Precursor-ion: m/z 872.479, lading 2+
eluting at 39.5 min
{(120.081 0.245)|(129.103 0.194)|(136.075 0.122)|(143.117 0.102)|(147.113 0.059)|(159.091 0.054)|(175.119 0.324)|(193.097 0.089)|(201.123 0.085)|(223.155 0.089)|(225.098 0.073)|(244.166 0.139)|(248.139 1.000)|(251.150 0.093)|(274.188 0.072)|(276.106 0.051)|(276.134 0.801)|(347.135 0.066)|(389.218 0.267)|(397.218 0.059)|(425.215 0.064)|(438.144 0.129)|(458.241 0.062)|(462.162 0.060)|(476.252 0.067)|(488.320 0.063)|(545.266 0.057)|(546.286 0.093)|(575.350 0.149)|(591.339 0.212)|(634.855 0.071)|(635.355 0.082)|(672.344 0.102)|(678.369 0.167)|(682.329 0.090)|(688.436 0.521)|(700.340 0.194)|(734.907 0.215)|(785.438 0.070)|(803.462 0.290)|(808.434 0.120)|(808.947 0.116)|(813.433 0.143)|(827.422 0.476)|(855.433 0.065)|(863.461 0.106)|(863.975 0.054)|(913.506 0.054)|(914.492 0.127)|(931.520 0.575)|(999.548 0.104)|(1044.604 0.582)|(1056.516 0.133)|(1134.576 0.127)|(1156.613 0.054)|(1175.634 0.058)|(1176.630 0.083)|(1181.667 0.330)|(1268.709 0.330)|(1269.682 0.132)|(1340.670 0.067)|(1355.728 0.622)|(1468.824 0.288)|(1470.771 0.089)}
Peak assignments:
y(1) 175.12
y(2) 274.19
y(4) 488.32
y(5) 575.35
y(6) 688.44
y(7) 803.46
y(8) 931.52
y(9) 1044.60
y(10) 1181.67
y(10)²⁺ 591.34
y(11) 1268.71
y(11)²⁺ 634.86
y(12) 1355.73
y(12)²⁺ 678.37
y(13) 1468.82
y(13)²⁺ 734.91
y(14)²⁺ 808.43
b(2) 276.13
b(3) 389.22
b(4) 476.25
b(6) 700.34
b(7) 813.43
b(9) 1056.52
b(13) 1470.77
y(7)-H2O 785.44
y(8)-H2O 913.51
y(8)-NH3 914.49
b(4)-H2O 458.24
b(5)-H2O 545.27
b(6)-H2O 682.33
b(12)-NH3 1340.67
a(2) 248.14
a(6) 672.34
p-H2O²⁺ 863.46
p-NH3²⁺ 863.98
internal LS 201.12
internal HL-CO 223.16
internal SH 225.10
internal HL 251.15
internal LSSH 425.22
F immonium 120.08
y(11)²⁺ M+1 635.36
What it could be: {"[+57.0215]-AFLSSHLQDLSTIVR": "85%"}
Formula: C77H126N22O24
Monoisotopic mass: 1742.9315 Da
Intensity explained: 79%
Cleavages seen: 13 of 14
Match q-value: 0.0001
Neutral mass: 1742.943 Da

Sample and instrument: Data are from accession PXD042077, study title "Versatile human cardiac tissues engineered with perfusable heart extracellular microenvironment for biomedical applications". Sample origin: Sus scrofa domesticus. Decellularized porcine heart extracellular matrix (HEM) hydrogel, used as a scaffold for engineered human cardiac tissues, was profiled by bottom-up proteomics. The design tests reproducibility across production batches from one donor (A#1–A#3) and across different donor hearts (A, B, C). Sample conditions: material: decellularized heart extracellular matrix hydrogel. Peptides were produced with trypsin as the protease. Spectra were recorded on Q Exactive HF using HCD fragmentation.